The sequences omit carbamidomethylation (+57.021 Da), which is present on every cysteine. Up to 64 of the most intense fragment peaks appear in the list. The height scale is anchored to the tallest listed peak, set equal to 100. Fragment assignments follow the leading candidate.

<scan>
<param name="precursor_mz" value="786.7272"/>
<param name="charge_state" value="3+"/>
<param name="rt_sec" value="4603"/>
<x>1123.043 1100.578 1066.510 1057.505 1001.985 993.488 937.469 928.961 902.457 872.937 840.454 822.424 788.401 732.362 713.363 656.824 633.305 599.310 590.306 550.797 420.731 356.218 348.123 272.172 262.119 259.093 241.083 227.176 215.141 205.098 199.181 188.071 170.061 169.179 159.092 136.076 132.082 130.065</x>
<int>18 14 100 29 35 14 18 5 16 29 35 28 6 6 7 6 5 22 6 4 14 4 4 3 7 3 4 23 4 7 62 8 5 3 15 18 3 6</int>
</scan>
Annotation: 272.172 = y2, 840.454 = y7, 420.731 = y7 2+, 599.310 = y10 2+, 656.824 = y11 2+, 713.363 = y12 2+, 822.424 = y14 2+, 872.937 = y15 2+, 937.469 = y16 2+, 1001.985 = y17 2+, 1066.510 = y18 2+, 1123.043 = y19 2+, 227.176 = b2, 356.218 = b3, 590.306 = y10-H2O 2+, 928.961 = y16-NH3 2+, 1057.505 = y18-H2O 2+, 199.181 = a2, 241.083 = internal-EE-H2O, 259.093 = internal-EE
Rank 1: IIEEETAFLDELDSPMPRPR
Chance of being right: 0.99
PTMs: none
Molecular formula: C103H164N26O35S

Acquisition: The proteins were cleaved with trypsin. Instrument and fragmentation method: Q Exactive, HCD.